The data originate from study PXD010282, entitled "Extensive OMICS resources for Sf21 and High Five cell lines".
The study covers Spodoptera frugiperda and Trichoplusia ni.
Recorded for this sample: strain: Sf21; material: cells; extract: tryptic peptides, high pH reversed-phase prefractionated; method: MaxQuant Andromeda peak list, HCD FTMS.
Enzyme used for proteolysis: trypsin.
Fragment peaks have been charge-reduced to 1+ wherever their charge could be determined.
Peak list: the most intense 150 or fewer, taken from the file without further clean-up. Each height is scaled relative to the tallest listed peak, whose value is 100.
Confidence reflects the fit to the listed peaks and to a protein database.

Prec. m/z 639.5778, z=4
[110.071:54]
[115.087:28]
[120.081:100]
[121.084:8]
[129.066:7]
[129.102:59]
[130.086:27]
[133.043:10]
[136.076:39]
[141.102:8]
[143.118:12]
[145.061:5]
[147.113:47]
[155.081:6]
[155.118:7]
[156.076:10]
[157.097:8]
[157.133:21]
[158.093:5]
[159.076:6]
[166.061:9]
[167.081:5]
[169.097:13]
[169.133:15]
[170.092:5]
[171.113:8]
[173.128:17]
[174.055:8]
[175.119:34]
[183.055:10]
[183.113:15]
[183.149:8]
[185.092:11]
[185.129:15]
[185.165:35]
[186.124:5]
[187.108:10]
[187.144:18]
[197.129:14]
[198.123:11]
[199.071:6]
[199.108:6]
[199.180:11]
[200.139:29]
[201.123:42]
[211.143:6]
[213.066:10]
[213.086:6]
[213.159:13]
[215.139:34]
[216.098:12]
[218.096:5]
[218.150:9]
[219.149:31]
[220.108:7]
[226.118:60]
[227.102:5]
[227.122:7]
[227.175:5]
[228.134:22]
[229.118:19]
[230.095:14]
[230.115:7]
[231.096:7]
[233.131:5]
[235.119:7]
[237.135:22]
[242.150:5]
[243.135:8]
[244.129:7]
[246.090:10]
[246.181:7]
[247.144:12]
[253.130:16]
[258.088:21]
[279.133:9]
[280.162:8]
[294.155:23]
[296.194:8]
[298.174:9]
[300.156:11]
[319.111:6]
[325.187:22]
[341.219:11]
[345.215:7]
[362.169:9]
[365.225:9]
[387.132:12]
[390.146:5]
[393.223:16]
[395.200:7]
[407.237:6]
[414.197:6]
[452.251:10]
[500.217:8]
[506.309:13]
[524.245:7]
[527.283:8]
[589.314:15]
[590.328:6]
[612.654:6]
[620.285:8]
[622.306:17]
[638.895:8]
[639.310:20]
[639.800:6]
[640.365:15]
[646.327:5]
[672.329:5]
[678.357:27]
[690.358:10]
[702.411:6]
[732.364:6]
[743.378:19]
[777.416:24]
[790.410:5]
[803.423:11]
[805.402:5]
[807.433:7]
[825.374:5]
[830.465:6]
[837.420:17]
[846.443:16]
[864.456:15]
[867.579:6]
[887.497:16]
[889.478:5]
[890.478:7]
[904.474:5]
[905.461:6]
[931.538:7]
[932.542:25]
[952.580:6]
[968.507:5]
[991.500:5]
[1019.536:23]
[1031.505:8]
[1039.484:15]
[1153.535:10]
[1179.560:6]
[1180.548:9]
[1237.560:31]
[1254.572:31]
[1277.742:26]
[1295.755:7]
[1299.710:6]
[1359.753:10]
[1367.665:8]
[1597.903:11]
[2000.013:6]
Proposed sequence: VHGVLN[Deamidated]GVSPQVITNSDFTHSFAK
Confidence in the match: 95%
Monoisotopic mass: 2554.2816 Da | Explained intensity: 39% | Backbone bonds with an ion: 18 of 23 | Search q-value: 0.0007 | Protein: SFRICE_009682 (SFRICE_009682, A0A2H1WEE5) | Protein's organism: Spodoptera frugiperda | Order not shown by the fragments: V1-H2, N6-G7, P10-V12, S16-D17
Ion assignments:
y1	147.113
y2	218.150
y3++	183.113
y4	452.251
y5	589.314
y6	690.358
y7	837.420
y9	1039.484
y10	1153.535
y11	1254.572
y12	1367.665
b2	237.135
b3	294.155
b4	393.223
b5	506.309
b7	678.357
b8	777.416
b9	864.456
y1-H2O	129.102
y1-NH3	130.086
y2-H2O	200.139
y2-NH3	201.123
y11-NH3	1237.560
b9-H2O	846.443
internal GVS-H2O	226.118
internal GVS	244.129
internal PQV	325.187
internal QVI	341.219
internal HGVL	407.237
imm. H	110.071
imm. F	120.081
imm. F isotope	121.084
internal GVS-H2O isotope	227.122